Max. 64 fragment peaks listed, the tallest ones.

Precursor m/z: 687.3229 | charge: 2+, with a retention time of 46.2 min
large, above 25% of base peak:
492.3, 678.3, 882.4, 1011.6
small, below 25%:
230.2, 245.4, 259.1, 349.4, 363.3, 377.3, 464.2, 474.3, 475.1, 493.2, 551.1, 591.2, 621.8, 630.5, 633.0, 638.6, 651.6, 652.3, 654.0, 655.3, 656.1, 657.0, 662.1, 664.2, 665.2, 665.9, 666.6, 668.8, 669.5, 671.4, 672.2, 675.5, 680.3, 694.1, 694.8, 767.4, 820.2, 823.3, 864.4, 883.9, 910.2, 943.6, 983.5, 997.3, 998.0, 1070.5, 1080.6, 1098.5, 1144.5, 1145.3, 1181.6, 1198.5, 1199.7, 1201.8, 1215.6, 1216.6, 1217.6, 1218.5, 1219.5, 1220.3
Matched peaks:
b6 882.4
y4 492.3
p-H2O^2 678.3
b7 1011.6
y9 997.3
y3 363.3
b4 680.3
y4-H2O 474.3
b1 377.3
b8 1098.5
b9 1199.7
b2 464.2
b5 767.4
a1 349.4
b6-H2O 864.4
y4 M+1 493.2
a4 652.3
y2-NH3 259.1
b9-H2O 1181.6
a7 983.5
b8-H2O 1080.6
y7 823.3
y4-H2O M+1 475.1
a8 1070.5
Possible sequences:
1) (tmt)-FSSESDESTR, probability 99%
PTMs: a TMT 6/10/11-plex tag on the N-terminus
Monoisotopic mass: 1372.6309 Da
Mass error: +0.2 ppm
Explained intensity: 66%
Bond coverage: 9 of 9
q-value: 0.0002
Protein: 1-alkyl-2-acetylglycerophosphocholine esterase (PAPYR_4574, A0ABQ8UPR0)

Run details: The sample derives from Paratrimastix pyriformis. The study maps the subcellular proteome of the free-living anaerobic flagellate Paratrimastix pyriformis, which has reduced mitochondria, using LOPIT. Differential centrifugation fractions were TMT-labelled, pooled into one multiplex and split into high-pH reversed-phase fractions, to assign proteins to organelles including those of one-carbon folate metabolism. The protease here was trypsin. Instrument = Orbitrap Fusion; fragmentation = CID. Expect fragment mass errors of up to 0.5 m/z.